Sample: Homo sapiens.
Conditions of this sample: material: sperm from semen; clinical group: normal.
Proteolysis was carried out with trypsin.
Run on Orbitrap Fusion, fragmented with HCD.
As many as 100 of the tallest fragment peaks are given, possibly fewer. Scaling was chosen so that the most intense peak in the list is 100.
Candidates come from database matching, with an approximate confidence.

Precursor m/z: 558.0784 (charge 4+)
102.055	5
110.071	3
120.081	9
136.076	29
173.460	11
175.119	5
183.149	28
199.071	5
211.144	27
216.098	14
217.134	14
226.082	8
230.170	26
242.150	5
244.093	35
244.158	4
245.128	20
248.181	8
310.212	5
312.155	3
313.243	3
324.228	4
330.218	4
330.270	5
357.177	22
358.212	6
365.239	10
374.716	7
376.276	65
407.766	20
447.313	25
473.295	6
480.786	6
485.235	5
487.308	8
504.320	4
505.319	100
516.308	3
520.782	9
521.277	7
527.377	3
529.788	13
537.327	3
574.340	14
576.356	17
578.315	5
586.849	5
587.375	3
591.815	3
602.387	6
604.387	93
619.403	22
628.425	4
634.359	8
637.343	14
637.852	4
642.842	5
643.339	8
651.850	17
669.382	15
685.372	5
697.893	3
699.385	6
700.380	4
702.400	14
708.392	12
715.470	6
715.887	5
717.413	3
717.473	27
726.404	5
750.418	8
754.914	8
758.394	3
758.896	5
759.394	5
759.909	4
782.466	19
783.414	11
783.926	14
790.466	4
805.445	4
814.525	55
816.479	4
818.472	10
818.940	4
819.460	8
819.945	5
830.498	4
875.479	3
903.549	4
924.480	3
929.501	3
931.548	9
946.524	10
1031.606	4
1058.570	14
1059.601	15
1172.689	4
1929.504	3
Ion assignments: y1 = 376.276, y2 = 505.319, y3 = 604.387, y4 = 717.473, y5 = 814.525, y5^2 = 407.766, b2 = 244.093, b3 = 357.177, b4 = 485.235, b7 = 1058.570, b7^2 = 529.788, b8^2 = 578.315, b9^2 = 651.850, b10^2 = 708.392, y2-18 = 487.308, y2-18^2 = 244.158, b2-18 = 226.082, b7-18^2 = 520.782, b7-17^2 = 521.277, b9-18^2 = 642.842, b9-17^2 = 643.339, b10-18^2 = 699.385, a2 = 216.098, int(IP-28) = 183.149, int(IP) = 211.144, int(PF-28) = 217.134, int(LQ) = 242.150, int(PF) = 245.128, int(PLV) = 310.212, int(IPL) = 324.228, int(PFI) = 358.212, int(DK(tmt)) = 473.295, int(TDK(tmt)) = 574.340, int(K(tmt)PF) = 602.387, int(QTDK(tmt)) = 702.400, int(K(tmt)PFI) = 715.470, int(DK(tmt)PF) = 717.413, immonium E = 102.055, immonium F = 120.081, whole tag = 230.170
Top candidate: NELQTDK(tmt)PFIPLVEK(tmt) (prob. 0.99)
Chemical formula: C97[13C]8H171N21[15N]2O29 | Precursor error: +1.0 ppm | Matched intensity: 63% | Bonds covered: 11 of 14 | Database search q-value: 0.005 | Source protein: Damage-control phosphatase ARMT1 (ARMT1, Q9H993) | Observed mass: 2228.284 Da | Residues the ladder does not order: N1-E2, T5-K7